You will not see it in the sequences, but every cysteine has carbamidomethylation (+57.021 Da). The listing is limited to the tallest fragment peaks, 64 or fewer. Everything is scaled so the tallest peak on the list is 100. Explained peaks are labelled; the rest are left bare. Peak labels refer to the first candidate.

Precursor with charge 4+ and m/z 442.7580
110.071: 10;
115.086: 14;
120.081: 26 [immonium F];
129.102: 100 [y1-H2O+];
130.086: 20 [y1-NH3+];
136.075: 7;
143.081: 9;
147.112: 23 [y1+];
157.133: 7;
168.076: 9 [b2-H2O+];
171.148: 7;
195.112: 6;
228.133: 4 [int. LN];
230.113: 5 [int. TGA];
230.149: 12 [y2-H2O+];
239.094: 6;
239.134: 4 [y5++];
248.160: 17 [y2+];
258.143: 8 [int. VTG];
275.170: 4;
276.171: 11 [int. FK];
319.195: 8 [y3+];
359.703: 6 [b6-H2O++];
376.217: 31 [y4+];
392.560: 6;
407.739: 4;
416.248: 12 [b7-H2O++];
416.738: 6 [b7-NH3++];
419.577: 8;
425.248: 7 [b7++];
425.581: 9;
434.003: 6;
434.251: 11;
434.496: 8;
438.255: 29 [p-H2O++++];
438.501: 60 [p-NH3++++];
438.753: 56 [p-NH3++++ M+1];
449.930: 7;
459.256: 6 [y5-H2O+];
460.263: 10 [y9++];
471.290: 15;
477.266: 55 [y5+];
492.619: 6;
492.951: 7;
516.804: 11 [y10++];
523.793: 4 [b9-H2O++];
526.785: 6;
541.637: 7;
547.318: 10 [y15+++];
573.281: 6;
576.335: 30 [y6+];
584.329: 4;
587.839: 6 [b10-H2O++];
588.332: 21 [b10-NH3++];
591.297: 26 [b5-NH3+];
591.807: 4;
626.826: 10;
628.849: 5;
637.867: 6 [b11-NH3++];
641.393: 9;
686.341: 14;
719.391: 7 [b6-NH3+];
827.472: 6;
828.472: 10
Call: QGFKFKLNTKVTGATK
ID confidence: 0.99
Also possible: n/a
Modified residues: none
Formula: C81H134N22O22
Backbone bonds with an ion: 9 of 15
Protein match: Dihydrolipoyl dehydrogenase, mitochondrial (DLD, P09622)
Residues: 268-283
Taxon: Homo sapiens
Measured neutral mass: 1767.003 Da
Order not shown by the fragments: G2-K6, N8-K10

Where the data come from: Sample origin: Homo sapiens. For digestion, trypsin was used. Dissociation method: HCD.